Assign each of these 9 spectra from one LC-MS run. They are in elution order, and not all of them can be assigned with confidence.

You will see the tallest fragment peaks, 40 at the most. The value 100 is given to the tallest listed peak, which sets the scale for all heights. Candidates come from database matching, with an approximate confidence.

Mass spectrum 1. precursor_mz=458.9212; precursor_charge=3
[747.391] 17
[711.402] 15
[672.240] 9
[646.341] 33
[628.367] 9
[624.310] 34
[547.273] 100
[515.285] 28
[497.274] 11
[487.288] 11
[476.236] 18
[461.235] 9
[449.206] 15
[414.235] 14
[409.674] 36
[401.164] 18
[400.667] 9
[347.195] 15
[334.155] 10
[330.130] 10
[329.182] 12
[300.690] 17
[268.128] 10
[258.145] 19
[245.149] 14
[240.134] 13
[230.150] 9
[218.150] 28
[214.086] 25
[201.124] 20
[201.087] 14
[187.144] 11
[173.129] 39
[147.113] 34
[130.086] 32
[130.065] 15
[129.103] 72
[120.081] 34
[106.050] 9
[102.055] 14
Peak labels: 147.11 [y1]; 218.15 [y2]; 347.20 [y3]; 476.24 [y4]; 547.27 [y5]; 646.34 [y6]; 747.39 [y7]; 515.29 [b5]; 258.15 [b5^2]; 628.37 [b6]; 129.10 [y1-H2O]; 130.09 [y1-NH3]; 201.12 [y2-NH3]; 329.18 [y3-H2O]; 497.27 [b5-H2O]; 711.40 [b7-H2O]; 187.14 [a2]; 487.29 [a5]; 201.09 [int. AE]; 230.15 [int. TK]; 330.13 [int. AEE]; 401.16 [int. AEEA]; 414.24 [int. KN(+0.98)GI]; 102.06 [imm E]
First choice: LTKN(+0.98)GITVAEEAK
Probability correct: 95%
Not ruled out: none close
Share of listed intensity explained: 66%
Order not shown by the fragments: L1-G5

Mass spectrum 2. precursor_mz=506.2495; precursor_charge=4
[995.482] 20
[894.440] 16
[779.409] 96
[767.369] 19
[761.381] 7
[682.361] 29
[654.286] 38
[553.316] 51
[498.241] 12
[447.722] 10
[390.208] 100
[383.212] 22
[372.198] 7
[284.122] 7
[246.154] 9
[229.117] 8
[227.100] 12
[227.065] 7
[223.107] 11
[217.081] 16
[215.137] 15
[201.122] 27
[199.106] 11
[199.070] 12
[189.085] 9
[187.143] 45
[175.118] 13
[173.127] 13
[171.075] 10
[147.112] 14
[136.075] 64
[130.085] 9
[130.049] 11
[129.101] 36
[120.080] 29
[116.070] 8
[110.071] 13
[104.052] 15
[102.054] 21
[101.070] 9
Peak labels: 175.12 [y1]; 246.15 [y2]; 383.21 [y3]; 553.32 [y5]; 682.36 [y6]; 779.41 [y7]; 390.21 [y7^2]; 894.44 [y8]; 447.72 [y8^2]; 995.48 [y9]; 498.24 [y9^2]; 187.14 [int. TI-CO]; 189.09 [int. TD-CO]; 199.07 [int. TD-H2O]; 199.11 [int. PE-CO]; 215.14 [int. TI]; 217.08 [int. TD]; 227.10 [int. PE]; 284.12 [int. PEG]; 102.05 [imm E]; 104.05 [imm M]; 110.07 [imm H]; 120.08 [imm F]; 136.08 [imm Y]
First choice: MKEFNYTITDPEGIHAR
Probability correct: 99%
Not ruled out: none close
Share of listed intensity explained: 74%
Order not shown by the fragments: M1-I8, G13-I14

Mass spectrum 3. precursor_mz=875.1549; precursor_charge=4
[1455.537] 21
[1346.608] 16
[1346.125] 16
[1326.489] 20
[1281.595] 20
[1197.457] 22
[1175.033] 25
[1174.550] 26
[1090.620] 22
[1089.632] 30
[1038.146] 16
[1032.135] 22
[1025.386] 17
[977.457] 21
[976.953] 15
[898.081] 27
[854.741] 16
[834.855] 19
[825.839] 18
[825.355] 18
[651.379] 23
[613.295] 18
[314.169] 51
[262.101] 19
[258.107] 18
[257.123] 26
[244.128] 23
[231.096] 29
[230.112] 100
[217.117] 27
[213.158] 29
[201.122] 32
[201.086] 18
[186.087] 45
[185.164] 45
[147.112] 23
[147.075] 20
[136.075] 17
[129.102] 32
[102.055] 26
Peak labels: 147.11 [y1]; 613.30 [y5]; 1174.55 [y20^2]; 1281.60 [y22^2]; 854.74 [y22^3]; 1346.13 [y23^2]; 186.09 [b2]; 257.12 [b3]; 129.10 [y1-H2O]; 201.12 [y2-NH3]; 230.11 [y4-NH3^2]; 314.17 [int. DVV]; 102.06 [imm E]; 136.08 [imm Y]
First choice: ANAEQEYETIDEADLREDDVVVEHIHEEAK as its M+1 isotope
Probability correct: 60%
Not ruled out: none close

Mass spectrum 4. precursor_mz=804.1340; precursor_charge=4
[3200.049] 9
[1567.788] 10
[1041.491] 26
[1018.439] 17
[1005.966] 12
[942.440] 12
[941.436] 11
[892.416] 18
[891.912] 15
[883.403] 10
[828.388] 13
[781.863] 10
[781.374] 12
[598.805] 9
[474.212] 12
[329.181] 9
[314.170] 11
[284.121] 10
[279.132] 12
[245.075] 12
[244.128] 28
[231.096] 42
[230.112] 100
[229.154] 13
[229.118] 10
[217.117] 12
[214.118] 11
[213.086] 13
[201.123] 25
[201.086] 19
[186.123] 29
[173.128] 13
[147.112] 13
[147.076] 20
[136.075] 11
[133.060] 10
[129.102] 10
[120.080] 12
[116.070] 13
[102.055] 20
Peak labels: 147.11 [y1]; 891.91 [y15^2]; 941.44 [y16^2]; 1005.97 [y17^2]; 1041.49 [y18^2]; 201.12 [b2]; 1018.44 [b10]; 129.10 [y1-H2O]; 883.40 [y15-NH3^2]; 173.13 [a2]; 314.17 [int. DVV]; 329.18 [int. VQT]; 102.06 [imm E]; 136.08 [imm Y]; 892.42 [y15^2 13C]
First choice: VTDGM(+15.99)DVVNAIAEVQTDYSDRPMEAQTIK as its M+1 isotope
Probability correct: 90%
Not ruled out: none close
Share of listed intensity explained: 33%
Order not shown by the fragments: V1-T2, D3-A10, Q15-I28

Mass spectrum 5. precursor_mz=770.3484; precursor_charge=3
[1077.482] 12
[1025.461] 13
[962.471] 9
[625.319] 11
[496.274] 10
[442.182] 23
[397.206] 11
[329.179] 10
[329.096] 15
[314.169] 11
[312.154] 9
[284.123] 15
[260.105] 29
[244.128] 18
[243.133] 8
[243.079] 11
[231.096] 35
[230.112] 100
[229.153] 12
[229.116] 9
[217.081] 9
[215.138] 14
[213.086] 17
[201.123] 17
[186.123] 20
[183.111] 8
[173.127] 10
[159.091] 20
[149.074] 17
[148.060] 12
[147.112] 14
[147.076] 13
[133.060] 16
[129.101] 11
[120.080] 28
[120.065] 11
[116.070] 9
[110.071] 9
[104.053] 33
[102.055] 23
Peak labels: 147.11 [y1]; 962.47 [y9]; 1025.46 [y18^2]; 260.11 [b2]; 129.10 [y1-H2O]; 329.18 [y6-H2O^2]; 243.08 [b2-NH3]; 104.05 [imm M]; 120.08 [imm F]
First choice: MQVNFDTLNFDATDADTLQK + a sodium ion in place of a proton (+21.982 Da) (site open)
Probability correct: 40%
Not ruled out: none close

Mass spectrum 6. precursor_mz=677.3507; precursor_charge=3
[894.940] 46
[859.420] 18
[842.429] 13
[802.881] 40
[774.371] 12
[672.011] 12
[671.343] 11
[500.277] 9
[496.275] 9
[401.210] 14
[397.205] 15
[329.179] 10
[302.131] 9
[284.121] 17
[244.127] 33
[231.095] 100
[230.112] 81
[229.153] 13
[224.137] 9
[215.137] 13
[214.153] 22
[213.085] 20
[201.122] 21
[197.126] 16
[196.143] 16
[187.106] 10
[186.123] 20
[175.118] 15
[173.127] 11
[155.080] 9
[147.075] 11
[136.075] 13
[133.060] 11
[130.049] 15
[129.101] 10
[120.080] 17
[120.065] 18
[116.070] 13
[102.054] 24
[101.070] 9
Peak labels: 175.12 [y1]; 401.21 [y3]; 500.28 [y4]; 842.43 [y8]; 774.37 [y14^2]; 802.88 [y15^2]; 859.42 [y16^2]; 894.94 [y17^2]; 224.14 [b2-H2O]; 101.07 [a1]; 214.15 [a2]; 671.34 [prec-H2O^3]; 102.05 [imm E]
First choice: QIALGPMDLVQGADVVPER + a sodium ion in place of a proton (+21.982 Da) (site open)
Probability correct: 40%
Not ruled out: none close

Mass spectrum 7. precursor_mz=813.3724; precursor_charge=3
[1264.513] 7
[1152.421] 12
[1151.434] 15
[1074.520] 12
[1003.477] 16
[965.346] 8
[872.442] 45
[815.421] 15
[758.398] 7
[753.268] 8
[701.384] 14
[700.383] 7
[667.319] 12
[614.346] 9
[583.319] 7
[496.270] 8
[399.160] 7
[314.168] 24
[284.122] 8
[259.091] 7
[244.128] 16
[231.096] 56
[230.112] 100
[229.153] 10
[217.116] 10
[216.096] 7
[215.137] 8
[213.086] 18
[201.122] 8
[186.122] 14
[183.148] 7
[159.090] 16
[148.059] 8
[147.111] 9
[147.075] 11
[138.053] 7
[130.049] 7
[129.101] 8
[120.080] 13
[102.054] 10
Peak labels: 147.11 [y1]; 614.35 [y6]; 701.38 [y7]; 758.40 [y8]; 815.42 [y9]; 872.44 [y10]; 1003.48 [y11]; 1074.52 [y12]; 753.27 [b6]; 965.35 [b8]; 1151.43 [b9]; 1264.51 [b10]; 129.10 [y1-H2O]; 201.12 [y2-NH3]; 284.12 [b3-CH4SO]; 102.05 [imm E]; 120.08 [imm F]; 159.09 [imm W]
First choice: AM(+15.99)EEFEPDWIVAMGGGSPIDAAK as its M+1 isotope
Probability correct: 99%
Not ruled out: none close
Share of listed intensity explained: 39%
Order not shown by the fragments: A1-E6, P7-D8, P18-A22

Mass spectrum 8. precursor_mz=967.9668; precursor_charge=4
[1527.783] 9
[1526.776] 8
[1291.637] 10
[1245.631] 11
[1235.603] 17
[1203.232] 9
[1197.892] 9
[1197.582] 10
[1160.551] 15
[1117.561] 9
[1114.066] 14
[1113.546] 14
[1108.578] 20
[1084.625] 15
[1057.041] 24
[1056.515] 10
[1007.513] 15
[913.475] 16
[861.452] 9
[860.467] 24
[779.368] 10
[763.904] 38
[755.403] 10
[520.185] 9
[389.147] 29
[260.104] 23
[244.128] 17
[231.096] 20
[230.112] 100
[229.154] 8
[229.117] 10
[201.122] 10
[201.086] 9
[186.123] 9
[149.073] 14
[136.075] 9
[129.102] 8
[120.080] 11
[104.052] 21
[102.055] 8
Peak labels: 860.47 [y7]; 1007.51 [y8]; 1108.58 [y9]; 1245.63 [y10]; 1526.78 [y13]; 763.90 [y13^2]; 913.48 [y16^2]; 1057.04 [y19^2]; 1291.64 [y23^2]; 861.45 [y23^3]; 1203.23 [y31^3]; 260.10 [b2]; 389.15 [b3]; 520.19 [b4]; 755.40 [y13-NH3^2]; 201.12 [int. LD-CO]; 229.12 [int. LD]; 231.10 [int. TE]; 244.13 [int. DK]; 102.06 [imm E]; 104.05 [imm M]; 120.08 [imm F]; 136.08 [imm Y]; 1527.78 [y13 13C]
First choice: MQEMLDYMDKLNELGTEGIEPLAHTFPVENVFR as its M+2 isotope
Probability correct: 60%
Not ruled out: MQEMLDYMDKLN(+0.98)ELGTEGIEPLAHTFPVENVFR as its M+1 isotope (30%)

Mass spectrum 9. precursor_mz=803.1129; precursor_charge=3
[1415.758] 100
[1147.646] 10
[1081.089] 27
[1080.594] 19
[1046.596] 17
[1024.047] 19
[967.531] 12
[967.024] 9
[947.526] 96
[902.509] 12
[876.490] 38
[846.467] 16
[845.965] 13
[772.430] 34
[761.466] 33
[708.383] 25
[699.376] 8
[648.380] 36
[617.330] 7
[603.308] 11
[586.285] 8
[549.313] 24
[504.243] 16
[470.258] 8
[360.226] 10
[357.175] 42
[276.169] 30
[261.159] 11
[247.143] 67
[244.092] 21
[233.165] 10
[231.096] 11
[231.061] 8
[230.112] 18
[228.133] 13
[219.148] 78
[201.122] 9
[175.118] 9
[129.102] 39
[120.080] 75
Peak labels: 175.12 [y1]; 549.31 [y4]; 648.38 [y5]; 761.47 [y6]; 876.49 [y7]; 947.53 [y8]; 1046.60 [y9]; 1147.65 [y10]; 1415.76 [y13]; 708.38 [y13^2]; 772.43 [y14^2]; 845.97 [y15^2]; 902.51 [y16^2]; 967.02 [y17^2]; 1024.05 [y18^2]; 1080.59 [y19^2]; 247.14 [b2]; 360.23 [b3]; 603.31 [b5]; 586.29 [b5-NH3]; 219.15 [a2]; 201.12 [int. TV]; 228.13 [int. LN]; 233.17 [int. FL-CO]; 244.09 [int. NE]; 261.16 [int. FL]; 276.17 [int. FK]; 357.18 [int. LNE]; 470.26 [int. LNEI]; 504.24 [int. FLNE]; 120.08 [imm F]; 846.47 [y15^2 13C]; 967.53 [y17^2 13C]; 1081.09 [y19^2 13C]
First choice: VFLNEIFKPGNTVADIVNIFR as its M+1 isotope
Probability correct: 99%
Not ruled out: none close
Share of listed intensity explained: 91%
Order not shown by the fragments: V1-F2, P9-N11, N18-F20

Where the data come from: Taxon: Blautia producta ATCC 27340 = DSM 2950. Sample details: strain: DSM 2950; genome: CP039126; material: cells; time: exponential phase; medium: YCFA; extract: low-molecular-weight fraction, basic depletion (ACN/TEAB). The protease used was trypsin. Fragmentation = HCD.